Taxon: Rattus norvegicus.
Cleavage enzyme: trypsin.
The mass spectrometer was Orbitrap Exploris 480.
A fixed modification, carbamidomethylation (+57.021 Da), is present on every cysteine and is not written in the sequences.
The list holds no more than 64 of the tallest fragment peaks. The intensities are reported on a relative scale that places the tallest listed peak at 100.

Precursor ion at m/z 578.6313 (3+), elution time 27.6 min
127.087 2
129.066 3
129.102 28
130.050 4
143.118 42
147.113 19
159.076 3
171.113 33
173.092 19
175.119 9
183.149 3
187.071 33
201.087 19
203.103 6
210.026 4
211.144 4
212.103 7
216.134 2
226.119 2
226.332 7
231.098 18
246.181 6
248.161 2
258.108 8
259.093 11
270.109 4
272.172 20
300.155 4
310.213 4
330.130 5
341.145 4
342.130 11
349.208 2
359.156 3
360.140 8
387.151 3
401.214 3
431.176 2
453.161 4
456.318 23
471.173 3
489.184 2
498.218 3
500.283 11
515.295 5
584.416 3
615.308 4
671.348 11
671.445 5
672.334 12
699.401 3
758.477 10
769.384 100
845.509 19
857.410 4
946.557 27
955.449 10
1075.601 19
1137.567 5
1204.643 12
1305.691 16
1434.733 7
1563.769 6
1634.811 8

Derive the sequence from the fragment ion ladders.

The precursor at m/z 578.6313, charge 3+, has a neutral mass of 1732.872 Da.

y ladder as read from the C-terminus, with water plus a proton (19.018) as the base:
y1 147.113: +128.095 = K
y2 246.181: +99.068 = V
y4 456.318: +210.137 = possibly L/I + P (order not shown)
y5 584.416: +128.098 = K
y6 671.445: +87.029 = S
y7 758.477: +87.032 = S
y8 845.509: +87.032 = S
y9 946.557: +101.048 = T
y10 1075.601: +129.044 = E
y11 1204.643: +129.042 = E
y12 1305.691: +101.048 = T
y13 1434.733: +129.042 = E
y14 1563.769: +129.036 = E
y15 1634.811: +71.042 = A
Delta mass, final y ion to intact peptide (MH+): 99.07 = V

The b ladder begins at 1.007 (a proton) and is read from the N-terminus:
b2 171.113: +170.106 = possibly A + V, or G + L/I (order not shown)
b3 300.155: +129.042 = E

These steps get as far as VAEETEETSSSK[210.137 Da]VK, leaving the gaps open.

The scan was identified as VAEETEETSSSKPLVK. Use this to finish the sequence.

PL accounts for the 210.137 gap (calc. 210.137).
The whole peptide comes to 1732.873 Da, against 1732.872 measured.

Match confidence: 0.99
Interpreted peaks:
| m/z | ion |
|---|---|
| 129.102 | y1-H2O+ |
| 143.118 | a2+ |
| 147.113 | y1+ |
| 171.113 | b2+ |
| 246.181 | y2+ |
| 300.155 | b3+ |
| 310.213 | internal PLV |
| 330.130 | internal AEE |
| 342.130 | internal EET-H2O |
| 360.140 | internal EET |
| 431.176 | internal AEET |
| 456.318 | y4+ |
| 489.184 | internal EETE |
| 584.416 | y5+ |
| 671.445 | y6+ |
| 758.477 | y7+ |
| 845.509 | y8+ |
| 946.557 | y9+ |
| 1075.601 | y10+ |
| 1204.643 | y11+ |
| 1305.691 | y12+ |
| 1434.733 | y13+ |
| 1563.769 | y14+ |
| 1634.811 | y15+ |